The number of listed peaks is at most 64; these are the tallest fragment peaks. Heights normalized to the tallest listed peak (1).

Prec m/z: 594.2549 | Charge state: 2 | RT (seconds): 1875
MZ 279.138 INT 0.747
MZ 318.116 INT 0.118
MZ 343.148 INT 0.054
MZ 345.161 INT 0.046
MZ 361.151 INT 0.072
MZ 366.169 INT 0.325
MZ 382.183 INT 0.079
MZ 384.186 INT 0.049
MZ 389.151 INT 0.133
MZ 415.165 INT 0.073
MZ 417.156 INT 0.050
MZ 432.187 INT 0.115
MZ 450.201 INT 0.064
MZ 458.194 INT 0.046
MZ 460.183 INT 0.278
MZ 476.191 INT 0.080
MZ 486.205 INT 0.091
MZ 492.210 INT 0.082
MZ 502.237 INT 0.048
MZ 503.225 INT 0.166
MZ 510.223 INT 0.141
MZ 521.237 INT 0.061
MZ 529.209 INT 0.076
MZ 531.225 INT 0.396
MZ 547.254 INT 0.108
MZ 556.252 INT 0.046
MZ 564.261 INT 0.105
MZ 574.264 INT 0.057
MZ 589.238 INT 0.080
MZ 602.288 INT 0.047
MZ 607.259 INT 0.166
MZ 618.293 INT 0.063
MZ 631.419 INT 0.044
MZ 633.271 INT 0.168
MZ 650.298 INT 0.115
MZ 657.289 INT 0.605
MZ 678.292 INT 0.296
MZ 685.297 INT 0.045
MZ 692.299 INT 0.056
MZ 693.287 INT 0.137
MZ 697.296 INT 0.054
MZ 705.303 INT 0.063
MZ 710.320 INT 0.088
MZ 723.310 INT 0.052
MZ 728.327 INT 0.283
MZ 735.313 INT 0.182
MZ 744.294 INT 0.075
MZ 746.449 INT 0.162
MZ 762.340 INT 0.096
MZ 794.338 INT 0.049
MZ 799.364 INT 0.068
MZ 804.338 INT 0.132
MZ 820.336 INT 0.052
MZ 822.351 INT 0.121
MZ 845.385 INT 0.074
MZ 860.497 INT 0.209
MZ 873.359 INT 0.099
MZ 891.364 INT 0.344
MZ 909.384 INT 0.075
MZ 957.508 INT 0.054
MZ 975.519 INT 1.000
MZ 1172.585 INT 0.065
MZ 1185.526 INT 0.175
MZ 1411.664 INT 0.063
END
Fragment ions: 279.14 (y2); 366.17 (y3); 510.22 (y5); 657.29 (y6); 728.33 (y7); 799.36 (y8); 318.12 (b3); 389.15 (b4); 460.18 (b5); 531.23 (b6); 678.29 (b7); 735.31 (b8); 822.35 (b9); 909.38 (b10); 492.21 (y5-H2O); 710.32 (y7-H2O); 804.34 (b9-H2O); 891.36 (b10-H2O); 650.30 (a7); 345.16 (internal MAAA)
Likeliest peptide: ADMAAAFGSSPY [near certain]
Modified residues: none
Formula: C52H74N12O18S
Monoisotopic mass: 1186.4965 Da
Precursor error: -1.0 ppm
Intensity explained: 50%
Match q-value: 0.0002
Neutral mass: 1186.495 Da
Cleavage: one end was not made by the enzyme
Order taken from the database: A1-M3, P11-Y12

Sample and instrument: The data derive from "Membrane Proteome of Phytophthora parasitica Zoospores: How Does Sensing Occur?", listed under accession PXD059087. Species: Phytophthora nicotianae. Cleavage enzyme: trypsin. The experiment used timsTOF Pro as its mass spectrometer.